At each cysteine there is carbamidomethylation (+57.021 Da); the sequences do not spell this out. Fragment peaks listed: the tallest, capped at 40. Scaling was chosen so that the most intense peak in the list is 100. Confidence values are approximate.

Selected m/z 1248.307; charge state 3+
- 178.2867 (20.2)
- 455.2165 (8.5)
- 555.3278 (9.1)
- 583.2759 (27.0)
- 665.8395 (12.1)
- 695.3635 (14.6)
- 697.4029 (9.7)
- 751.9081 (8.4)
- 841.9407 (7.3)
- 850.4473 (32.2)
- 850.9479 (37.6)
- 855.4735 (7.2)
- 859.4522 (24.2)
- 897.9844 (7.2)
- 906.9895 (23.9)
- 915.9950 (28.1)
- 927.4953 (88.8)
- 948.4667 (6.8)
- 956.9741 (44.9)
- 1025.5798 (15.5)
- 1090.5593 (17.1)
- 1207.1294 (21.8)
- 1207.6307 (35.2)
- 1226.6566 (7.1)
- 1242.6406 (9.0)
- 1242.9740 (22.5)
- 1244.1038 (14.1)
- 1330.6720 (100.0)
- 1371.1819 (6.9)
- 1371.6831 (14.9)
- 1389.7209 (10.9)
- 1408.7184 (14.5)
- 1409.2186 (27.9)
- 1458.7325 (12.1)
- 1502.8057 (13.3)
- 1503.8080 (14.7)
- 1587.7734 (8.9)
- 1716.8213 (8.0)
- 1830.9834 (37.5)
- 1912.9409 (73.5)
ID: KGGVNVAAGTGISNYINTIPVEEQPE[+14.0157]YPGNLELER (40%)
Measured neutral mass: 3741.899 Da
Explained peaks: 927.4953 y_8, 1090.5593 y_9, 1330.6720 y_11, 665.8395 y_11++, 1458.7325 y_12, 1587.7734 y_13, 1716.8213 y_14, 1912.9409 y_16, 956.9741 y_16++, 555.3278 b_6, 697.4029 b_8, 855.4735 b_10, 1025.5798 b_12, 1226.6566 b_14, 1389.7209 b_15, 695.3635 b_15++, 1502.8057 b_16, 751.9081 b_16++, 859.4522 b_18++, 1830.9834 b_19, 915.9950 b_19++, 1207.1294 b_24++, 1408.7184 b_27++, 948.4667 y_16-NH3++, 850.4473 b_18-H2O++, 906.9895 b_19-H2O++, 1242.6406 precursor-NH3+++, 455.2165 PVEE internal, 583.2759 PVEEQ internal, 850.9479 b_18-H2O++ isotope, 1207.6307 b_24++ isotope, 1242.9740 precursor-NH3+++ isotope, 1409.2186 b_27++ isotope, 1503.8080 b_16 isotope

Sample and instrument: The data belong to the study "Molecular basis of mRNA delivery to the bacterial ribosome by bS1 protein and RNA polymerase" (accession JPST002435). In terms of species, the sample is from Escherichia coli. Sample details: fraction: peptide SEC fraction 5. The proteins had been digested by trypsin. For these measurements the instrument was Orbitrap Fusion Lumos and fragmentation was done by HCD.